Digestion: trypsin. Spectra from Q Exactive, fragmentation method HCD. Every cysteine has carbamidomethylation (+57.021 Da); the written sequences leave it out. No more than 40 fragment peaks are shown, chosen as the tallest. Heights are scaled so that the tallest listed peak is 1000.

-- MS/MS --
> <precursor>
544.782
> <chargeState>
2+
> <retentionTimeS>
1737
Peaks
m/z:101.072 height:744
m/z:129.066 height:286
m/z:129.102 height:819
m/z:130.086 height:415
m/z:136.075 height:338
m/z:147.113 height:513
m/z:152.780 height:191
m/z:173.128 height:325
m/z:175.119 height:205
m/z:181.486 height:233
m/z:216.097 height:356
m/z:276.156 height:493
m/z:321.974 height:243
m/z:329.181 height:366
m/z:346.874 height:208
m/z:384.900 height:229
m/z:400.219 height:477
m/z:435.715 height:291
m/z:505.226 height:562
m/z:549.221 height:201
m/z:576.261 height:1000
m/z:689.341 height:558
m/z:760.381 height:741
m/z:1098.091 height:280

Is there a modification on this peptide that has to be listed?
Nope.

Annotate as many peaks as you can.
y1+ +K (147.113) | y2+ +E (276.156) | y5+ +GGD (505.226) | y6+ +A (576.261) | y7+ +I (689.341) | y8+ +A (760.381) | b3+ +LSQ (329.181) | b4+ +A (400.219) | y1-H2O+ (129.102) | y1-NH3+ (130.086) | y9-H2O++ (435.715) | a2+ (173.128) | int AG (129.066) | int SQ (216.097) | immonium Q (101.072)

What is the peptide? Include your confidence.
LSQAIAGGDEK (99%)

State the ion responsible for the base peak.
The ion observed at m/z 576.261 is y6+. It represents the last 6 residues (AGGDEK), charge 1+.

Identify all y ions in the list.
y1, y2, y5, y6, y7 and y8.

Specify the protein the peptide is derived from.
Sharpin (Sharpin, Q91WA6), residues 176 to 186.

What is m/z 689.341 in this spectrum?
The ion y7+ gives the peak at m/z 689.341; it corresponds to the last 7 residues (IAGGDEK), charge 1+.